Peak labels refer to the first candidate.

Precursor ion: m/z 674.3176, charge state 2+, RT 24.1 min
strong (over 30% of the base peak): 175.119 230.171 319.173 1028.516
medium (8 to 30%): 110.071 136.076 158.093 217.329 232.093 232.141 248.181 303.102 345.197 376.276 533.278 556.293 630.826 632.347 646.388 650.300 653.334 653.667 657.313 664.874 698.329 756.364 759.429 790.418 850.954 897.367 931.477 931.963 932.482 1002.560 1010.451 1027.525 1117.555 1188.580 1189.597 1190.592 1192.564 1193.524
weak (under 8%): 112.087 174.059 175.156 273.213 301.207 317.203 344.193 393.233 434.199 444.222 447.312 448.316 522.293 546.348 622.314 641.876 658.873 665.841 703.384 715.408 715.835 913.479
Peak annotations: {"y1": 175.12, "y5": 698.33, "b1": 317.20, "b4": 650.30, "b6": 897.37, "b7": 1010.45, "y1-NH3": 158.09, "R-NH3 immonium": 112.09, "Y immonium": 136.08, "tag ion": 230.17}
Candidate peptides:
1) [+229.1629]-SSMDSC[+57.0215]LYR: 0.90
Elemental formula: C52[13C]4H91N14[15N]O19S2; Theoretical neutral mass: 1346.6162 Da; Error: +3.3 ppm; Bond coverage: 5 of 8; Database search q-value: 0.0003; Source protein: Protein TANC2 (Tanc2, F1LTE0); Position in protein: 219-227; Species: Rattus norvegicus
Another precursor seems to contribute: [+229.1629]-DSTVASPVSVR (2+, m/z 673.88): b3 533.28, b4 632.35, b5 703.38, y7 715.41, b6 790.42, y10 1002.56

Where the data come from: The biological material was derived from Rattus norvegicus. The sample: material: adenohypophysis; multiplexed conditions: negative control and GnRH (gonadorelin) treated. For digestion, trypsin was used. Spectra were acquired by HCD fragmentation; the instrument was Q Exactive HF.